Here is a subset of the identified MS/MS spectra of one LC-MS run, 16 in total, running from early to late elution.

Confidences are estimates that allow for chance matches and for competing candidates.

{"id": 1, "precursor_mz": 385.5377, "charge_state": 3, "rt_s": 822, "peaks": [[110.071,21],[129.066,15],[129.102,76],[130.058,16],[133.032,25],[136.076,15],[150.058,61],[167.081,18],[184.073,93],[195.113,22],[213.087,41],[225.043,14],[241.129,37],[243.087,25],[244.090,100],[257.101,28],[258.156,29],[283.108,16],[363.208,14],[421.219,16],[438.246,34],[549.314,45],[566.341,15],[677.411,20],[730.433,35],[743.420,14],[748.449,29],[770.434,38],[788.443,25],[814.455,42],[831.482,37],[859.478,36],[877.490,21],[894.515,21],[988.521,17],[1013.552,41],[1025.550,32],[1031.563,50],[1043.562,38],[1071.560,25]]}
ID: TRYKKAEQM
Confidence in the match: confident
Alternative assignments: none in contention
Modified residues: none; Monoisotopic mass: 1153.5914 Da; Backbone bonds with an ion: 7 of 8; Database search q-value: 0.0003
Fragment assignments: imm Y (136.08); y1 (150.06); b2-NH3 (241.13); b2 (258.16); b3 (421.22); b4 (549.31); b5 (677.41); b6-H2O (730.43); b6 (748.45); b7-H2O (859.48); b7 (877.49); b8-NH3 (988.52)

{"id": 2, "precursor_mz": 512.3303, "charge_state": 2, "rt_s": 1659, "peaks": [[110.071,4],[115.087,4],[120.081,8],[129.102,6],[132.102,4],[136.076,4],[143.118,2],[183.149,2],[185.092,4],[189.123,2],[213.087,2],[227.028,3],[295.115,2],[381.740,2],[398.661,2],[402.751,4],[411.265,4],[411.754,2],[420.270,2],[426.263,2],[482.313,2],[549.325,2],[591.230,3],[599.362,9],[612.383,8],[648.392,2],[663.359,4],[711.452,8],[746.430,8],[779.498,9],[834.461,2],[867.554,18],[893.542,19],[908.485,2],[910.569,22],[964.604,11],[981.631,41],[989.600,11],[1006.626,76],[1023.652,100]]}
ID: RRVPGVRAL
Confidence in the match: probable
Alternative assignments: none in contention
Modified residues: none; Monoisotopic mass: 1022.6461 Da; Backbone bonds with an ion: 5 of 8; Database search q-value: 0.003
Fragment assignments: y1 (132.10); b7-NH3(2+) (402.75); b7(2+) (411.27); b5-NH3 (549.33); y6 (612.38); b6-NH3 (648.39); y7 (711.45); y8 (867.55); p (1023.65)

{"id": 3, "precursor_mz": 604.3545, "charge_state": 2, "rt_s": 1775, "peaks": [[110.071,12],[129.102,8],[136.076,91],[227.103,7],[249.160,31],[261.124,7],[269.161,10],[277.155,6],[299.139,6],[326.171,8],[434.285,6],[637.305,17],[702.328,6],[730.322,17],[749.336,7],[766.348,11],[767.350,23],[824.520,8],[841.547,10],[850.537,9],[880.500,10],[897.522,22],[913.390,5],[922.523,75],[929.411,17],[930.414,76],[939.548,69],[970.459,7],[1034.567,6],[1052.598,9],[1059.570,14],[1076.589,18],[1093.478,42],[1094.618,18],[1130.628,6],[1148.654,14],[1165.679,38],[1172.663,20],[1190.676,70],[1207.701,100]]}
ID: RRLERLDHL
Confidence in the match: probable
Alternative assignments: none in contention
Modified residues: none; Monoisotopic mass: 1206.6945 Da; Backbone bonds with an ion: 3 of 8; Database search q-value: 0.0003
Fragment assignments: imm H (110.07); y2 (269.16); b6 (824.52); b7-NH3 (922.52); b7 (939.55); y8-NH3 (1034.57); b8-NH3 (1059.57); b8 (1076.59); p (1207.70)

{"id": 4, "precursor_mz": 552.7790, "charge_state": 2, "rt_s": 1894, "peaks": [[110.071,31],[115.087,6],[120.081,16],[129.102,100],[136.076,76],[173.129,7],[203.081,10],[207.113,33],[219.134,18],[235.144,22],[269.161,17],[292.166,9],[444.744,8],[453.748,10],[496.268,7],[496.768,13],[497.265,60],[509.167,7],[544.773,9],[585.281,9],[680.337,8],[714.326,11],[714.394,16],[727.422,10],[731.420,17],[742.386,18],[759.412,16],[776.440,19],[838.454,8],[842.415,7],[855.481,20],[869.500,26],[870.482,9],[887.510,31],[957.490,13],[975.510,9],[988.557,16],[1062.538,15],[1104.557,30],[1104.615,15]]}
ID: VYKEAMNHL
Confidence in the match: confident
Alternative assignments: none in contention
Modified residues: none; Monoisotopic mass: 1103.5434 Da; Backbone bonds with an ion: 4 of 8; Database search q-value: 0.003
Fragment assignments: imm H (110.07); imm Y (136.08); a2 (235.14); y2 (269.16); y5 (585.28); y6 (714.33); y7 (842.42); p (1104.56)

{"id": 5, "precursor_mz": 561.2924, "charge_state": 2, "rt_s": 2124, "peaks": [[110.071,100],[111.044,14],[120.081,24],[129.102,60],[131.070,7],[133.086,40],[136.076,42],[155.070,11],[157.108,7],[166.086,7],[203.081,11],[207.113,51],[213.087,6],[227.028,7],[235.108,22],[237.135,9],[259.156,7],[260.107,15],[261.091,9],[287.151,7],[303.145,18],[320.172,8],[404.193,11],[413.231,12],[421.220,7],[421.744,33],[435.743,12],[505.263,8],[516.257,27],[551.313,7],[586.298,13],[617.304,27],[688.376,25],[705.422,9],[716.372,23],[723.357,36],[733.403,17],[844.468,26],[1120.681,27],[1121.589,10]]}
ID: RFPDTVKQM
Confidence in the match: confident
Alternative assignments: none in contention
Modified residues: none; Monoisotopic mass: 1120.5699 Da; Backbone bonds with an ion: 4 of 8; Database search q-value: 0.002
Fragment assignments: imm F (120.08); y2-H2O (260.11); y2-NH3 (261.09); b2-NH3 (287.15); b4 (516.26); b5 (617.30); a6 (688.38); b6 (716.37); b7 (844.47)

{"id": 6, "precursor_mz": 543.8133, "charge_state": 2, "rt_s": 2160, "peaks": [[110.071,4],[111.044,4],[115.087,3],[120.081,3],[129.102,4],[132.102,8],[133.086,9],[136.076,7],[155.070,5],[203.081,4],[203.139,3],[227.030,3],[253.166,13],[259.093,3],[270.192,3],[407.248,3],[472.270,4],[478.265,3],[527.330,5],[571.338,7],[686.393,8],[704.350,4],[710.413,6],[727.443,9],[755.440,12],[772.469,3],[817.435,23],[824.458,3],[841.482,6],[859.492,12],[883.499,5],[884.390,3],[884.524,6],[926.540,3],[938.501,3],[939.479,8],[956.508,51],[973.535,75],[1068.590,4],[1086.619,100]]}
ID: LRMAVRNNL
Confidence in the match: confident
Alternative assignments: none in contention
Modified residues: none; Monoisotopic mass: 1085.6128 Da; Backbone bonds with an ion: 8 of 8; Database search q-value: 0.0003
Fragment assignments: y1 (132.10); b2-NH3 (253.17); b2 (270.19); b4 (472.27); b8(2+) (478.27); b5 (571.34); y6 (686.39); b6-NH3 (710.41); b6 (727.44); y7 (817.44); b7-NH3 (824.46); b7 (841.48); b8-NH3 (938.50); y8-NH3 (956.51); y8 (973.54); p (1086.62)

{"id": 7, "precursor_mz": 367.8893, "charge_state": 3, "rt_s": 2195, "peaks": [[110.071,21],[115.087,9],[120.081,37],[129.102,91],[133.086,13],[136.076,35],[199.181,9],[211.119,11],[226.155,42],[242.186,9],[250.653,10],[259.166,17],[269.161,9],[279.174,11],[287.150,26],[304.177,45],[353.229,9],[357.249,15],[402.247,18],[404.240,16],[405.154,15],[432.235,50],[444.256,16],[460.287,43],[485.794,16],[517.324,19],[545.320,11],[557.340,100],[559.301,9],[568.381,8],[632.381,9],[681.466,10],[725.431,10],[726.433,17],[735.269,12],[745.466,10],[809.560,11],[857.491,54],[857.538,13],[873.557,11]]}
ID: FRQLPARTL
Confidence in the match: confident
Alternative assignments: none in contention
Modified residues: none; Monoisotopic mass: 1100.6455 Da; Backbone bonds with an ion: 4 of 8; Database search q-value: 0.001
Fragment assignments: imm F (120.08); y5(2+) (279.17); b2-NH3 (287.15); b2 (304.18); a3 (404.24); b3 (432.24); y4 (460.29); a4 (517.32); b4 (545.32); y5 (557.34)

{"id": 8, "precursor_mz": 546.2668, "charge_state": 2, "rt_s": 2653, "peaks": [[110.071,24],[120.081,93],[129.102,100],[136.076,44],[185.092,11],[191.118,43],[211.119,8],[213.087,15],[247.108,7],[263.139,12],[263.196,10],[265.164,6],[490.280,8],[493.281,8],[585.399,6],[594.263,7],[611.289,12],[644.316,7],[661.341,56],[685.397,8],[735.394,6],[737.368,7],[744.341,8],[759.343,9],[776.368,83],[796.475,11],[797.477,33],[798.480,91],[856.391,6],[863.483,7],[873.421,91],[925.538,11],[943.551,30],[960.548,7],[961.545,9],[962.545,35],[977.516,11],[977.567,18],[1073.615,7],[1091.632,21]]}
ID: AFPDNQRPF
Confidence in the match: confident
Alternative assignments: none in contention
Modified residues: none; Monoisotopic mass: 1090.5196 Da; Backbone bonds with an ion: 4 of 8; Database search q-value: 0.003
Fragment assignments: imm F (120.08); int(PD-CO) (185.09); a2 (191.12); int(PD) (213.09); y2 (263.14); int(PDNQR) (611.29); y5-NH3 (644.32); y5 (661.34); y6-NH3 (759.34); y6 (776.37); y7-NH3 (856.39); y7 (873.42)

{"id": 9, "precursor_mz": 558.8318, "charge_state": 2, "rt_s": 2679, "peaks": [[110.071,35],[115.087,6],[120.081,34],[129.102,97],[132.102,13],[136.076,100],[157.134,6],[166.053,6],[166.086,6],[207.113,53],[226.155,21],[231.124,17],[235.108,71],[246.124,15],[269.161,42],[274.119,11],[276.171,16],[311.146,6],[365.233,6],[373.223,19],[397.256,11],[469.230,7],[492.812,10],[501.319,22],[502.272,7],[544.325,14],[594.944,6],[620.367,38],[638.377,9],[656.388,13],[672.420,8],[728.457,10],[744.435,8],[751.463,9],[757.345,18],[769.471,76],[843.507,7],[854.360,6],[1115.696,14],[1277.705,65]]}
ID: YAIPKFKHL
Confidence in the match: confident
Alternative assignments: none in contention
Modified residues: none; Monoisotopic mass: 1115.6492 Da; Backbone bonds with an ion: 7 of 8; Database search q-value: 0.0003
Fragment assignments: imm H (110.07); imm F (120.08); y1 (132.10); imm Y (136.08); a2 (207.11); int(PK) (226.16); b2 (235.11); y2 (269.16); int(KF) (276.17); int(PKF) (373.22); y3 (397.26); int(PKFK) (501.32); y4 (544.33); int(PKFKH) (638.38); y5 (672.42); y6 (769.47)

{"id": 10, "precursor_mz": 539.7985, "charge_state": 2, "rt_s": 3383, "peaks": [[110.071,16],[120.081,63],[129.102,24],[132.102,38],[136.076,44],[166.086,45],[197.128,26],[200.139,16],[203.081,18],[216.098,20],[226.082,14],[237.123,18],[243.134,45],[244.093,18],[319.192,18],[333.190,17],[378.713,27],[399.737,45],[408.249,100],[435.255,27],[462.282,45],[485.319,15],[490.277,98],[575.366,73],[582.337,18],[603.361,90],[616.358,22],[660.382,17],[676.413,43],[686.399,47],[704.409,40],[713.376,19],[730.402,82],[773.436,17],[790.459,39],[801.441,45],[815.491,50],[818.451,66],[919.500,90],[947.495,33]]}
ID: RYGLLTNEI
Confidence in the match: confident
Alternative assignments: none in contention
Modified residues: none; Monoisotopic mass: 1077.5819 Da; Backbone bonds with an ion: 5 of 8; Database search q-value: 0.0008
Fragment assignments: y1 (132.10); imm Y (136.08); y2-H2O (243.13); a4 (462.28); b4 (490.28); a5 (575.37); b5 (603.36); a6 (676.41); b6-H2O (686.40); b6 (704.41); a7 (790.46); b7 (818.45); a8 (919.50); b8 (947.50)

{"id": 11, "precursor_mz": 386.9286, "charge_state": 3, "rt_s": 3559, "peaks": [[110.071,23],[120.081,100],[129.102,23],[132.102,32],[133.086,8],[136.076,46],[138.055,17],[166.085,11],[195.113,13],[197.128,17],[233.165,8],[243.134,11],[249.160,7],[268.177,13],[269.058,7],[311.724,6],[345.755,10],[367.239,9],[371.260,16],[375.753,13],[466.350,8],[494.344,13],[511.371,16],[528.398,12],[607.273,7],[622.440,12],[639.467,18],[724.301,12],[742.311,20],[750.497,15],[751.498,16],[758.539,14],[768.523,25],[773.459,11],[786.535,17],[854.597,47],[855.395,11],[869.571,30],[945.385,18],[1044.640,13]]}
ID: KRILKFLQL
Confidence in the match: confident
Alternative assignments: none in contention
Modified residues: none; Monoisotopic mass: 1157.7648 Da; Backbone bonds with an ion: 4 of 8; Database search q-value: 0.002
Fragment assignments: imm F (120.08); y1 (132.10); y2-NH3 (243.13); b2-NH3 (268.18); b5-NH3(2+) (311.72); b4-NH3 (494.34); b4 (511.37); b5-NH3 (622.44); b5 (639.47); a6 (758.54); b6-H2O (768.52); b6 (786.54)

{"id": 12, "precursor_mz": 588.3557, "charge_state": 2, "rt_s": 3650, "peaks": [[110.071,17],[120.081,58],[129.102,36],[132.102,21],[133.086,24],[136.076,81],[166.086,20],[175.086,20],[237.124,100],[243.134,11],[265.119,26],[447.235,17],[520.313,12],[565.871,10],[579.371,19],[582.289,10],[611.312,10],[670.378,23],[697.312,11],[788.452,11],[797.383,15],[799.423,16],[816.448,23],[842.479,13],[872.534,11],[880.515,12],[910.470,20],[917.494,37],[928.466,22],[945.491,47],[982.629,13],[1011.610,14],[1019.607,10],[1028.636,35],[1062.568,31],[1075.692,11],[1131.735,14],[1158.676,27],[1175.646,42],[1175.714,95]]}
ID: RFVQRPLLF
Confidence in the match: probable
Alternative assignments: none in contention
Modified residues: none; Monoisotopic mass: 1174.6975 Da; Backbone bonds with an ion: 3 of 8; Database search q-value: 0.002
Fragment assignments: imm F (120.08); y1 (166.09); b5-NH3 (670.38); y7 (872.53); b7-NH3 (880.52); y8 (1019.61)

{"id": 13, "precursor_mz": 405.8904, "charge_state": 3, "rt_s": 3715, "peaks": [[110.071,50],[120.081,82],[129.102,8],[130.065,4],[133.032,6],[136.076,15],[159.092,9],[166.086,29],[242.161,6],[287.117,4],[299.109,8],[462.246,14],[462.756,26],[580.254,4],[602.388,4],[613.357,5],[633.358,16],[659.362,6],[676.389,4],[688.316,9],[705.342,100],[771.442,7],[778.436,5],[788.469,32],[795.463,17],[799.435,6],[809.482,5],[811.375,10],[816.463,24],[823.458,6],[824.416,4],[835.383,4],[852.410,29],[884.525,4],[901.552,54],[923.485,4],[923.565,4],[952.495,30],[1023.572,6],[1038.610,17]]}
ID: GRLRFWIHM
Confidence in the match: probable
Alternative assignments: none in contention
Modified residues: none; Monoisotopic mass: 1214.6495 Da; Backbone bonds with an ion: 3 of 8; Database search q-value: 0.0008
Fragment assignments: imm H (110.07); imm F (120.08); imm W (159.09); b4(2+) (242.16); y2 (287.12); b5-NH3 (613.36); a6 (788.47); b6-NH3 (799.44); b6 (816.46)

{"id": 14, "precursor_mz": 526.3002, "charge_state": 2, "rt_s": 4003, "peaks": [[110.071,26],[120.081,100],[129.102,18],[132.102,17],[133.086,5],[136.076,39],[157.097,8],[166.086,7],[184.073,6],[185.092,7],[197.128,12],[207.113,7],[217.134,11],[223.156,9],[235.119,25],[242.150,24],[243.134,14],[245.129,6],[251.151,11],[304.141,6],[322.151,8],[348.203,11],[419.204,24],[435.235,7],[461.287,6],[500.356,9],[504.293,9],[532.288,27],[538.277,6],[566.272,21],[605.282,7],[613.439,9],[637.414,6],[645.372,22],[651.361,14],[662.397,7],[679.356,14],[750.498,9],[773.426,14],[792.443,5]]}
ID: FPSPHILQI
Confidence in the match: confident
Alternative assignments: none in contention
Modified residues: none; Monoisotopic mass: 1050.5862 Da; Backbone bonds with an ion: 5 of 8; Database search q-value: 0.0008
Fragment assignments: imm H (110.07); imm F (120.08); y1 (132.10); a2 (217.13); y2-H2O (242.15); y2-NH3 (243.13); b2 (245.13); int(SPH-H2O) (304.14); int(SPH) (322.15); int(PHI) (348.20); int(PSPH) (419.20); int(SPHI) (435.24); int(PHIL) (461.29); int(PSPHI) (532.29); a5 (538.28); b5 (566.27); int(PSPHIL) (645.37); a6 (651.36); b6 (679.36); b7 (792.44)

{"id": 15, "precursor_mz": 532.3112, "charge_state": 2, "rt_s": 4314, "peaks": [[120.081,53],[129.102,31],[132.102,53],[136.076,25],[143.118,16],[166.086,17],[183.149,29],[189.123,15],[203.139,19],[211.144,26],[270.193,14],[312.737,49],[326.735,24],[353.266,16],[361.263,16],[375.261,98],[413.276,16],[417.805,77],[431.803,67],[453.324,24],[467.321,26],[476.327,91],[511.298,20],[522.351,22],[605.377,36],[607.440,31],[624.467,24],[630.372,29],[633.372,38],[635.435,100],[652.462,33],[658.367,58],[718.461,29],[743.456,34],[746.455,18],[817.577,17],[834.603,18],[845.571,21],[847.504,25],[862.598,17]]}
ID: RYLSIIEGL
Confidence in the match: probable
Alternative assignments: none in contention
Modified residues: none; Monoisotopic mass: 1062.6073 Da; Backbone bonds with an ion: 4 of 8; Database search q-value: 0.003
Fragment assignments: y1 (132.10); imm Y (136.08); y2 (189.12); a5 (605.38); b5 (633.37); a6 (718.46); b6 (746.46)

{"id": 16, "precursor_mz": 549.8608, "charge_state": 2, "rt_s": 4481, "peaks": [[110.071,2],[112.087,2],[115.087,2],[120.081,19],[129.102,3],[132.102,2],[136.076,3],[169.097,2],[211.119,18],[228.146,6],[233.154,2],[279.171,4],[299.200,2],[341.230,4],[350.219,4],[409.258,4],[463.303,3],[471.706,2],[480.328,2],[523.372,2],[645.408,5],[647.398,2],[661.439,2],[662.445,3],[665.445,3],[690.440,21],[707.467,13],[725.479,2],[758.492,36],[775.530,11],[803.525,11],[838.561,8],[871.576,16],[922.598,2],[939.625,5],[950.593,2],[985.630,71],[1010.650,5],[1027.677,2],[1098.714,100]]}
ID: ARLPLRLFL
Confidence in the match: confident
Alternative assignments: none in contention
Modified residues: none; Monoisotopic mass: 1097.7073 Da; Backbone bonds with an ion: 7 of 8; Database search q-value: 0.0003
Fragment assignments: imm R-NH3 (112.09); imm F (120.08); y1 (132.10); b2-NH3 (211.12); b2 (228.15); y2 (279.17); b3 (341.23); int(RLPL) (480.33); y5 (661.44); b6-NH3 (690.44); b6 (707.47); y6 (758.49); b7-NH3 (803.53); y7 (871.58); b8-NH3 (950.59); y8-NH3 (1010.65); y8 (1027.68); p (1098.71)

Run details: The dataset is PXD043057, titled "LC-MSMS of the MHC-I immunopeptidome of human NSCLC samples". Sample species: Homo sapiens. Proteogenomic study of the MHC class I immunopeptidome of primary non-small cell lung cancer tumors, using sample-specific RNA-seq databases to identify MHC I-associated peptides and classify them as mutated or unmutated tumor antigens. All runs are tumor samples from individual patients, some injected twice, with no treatment or control groups. Sample details: material: lung tumor tissue; clinical group: non-small cell lung carcinoma; extract: MHC class I immunoprecipitation (W6/32), eluted peptides. These peptides were analyzed without prior protease digestion. The mass spectrometer was orbitrap.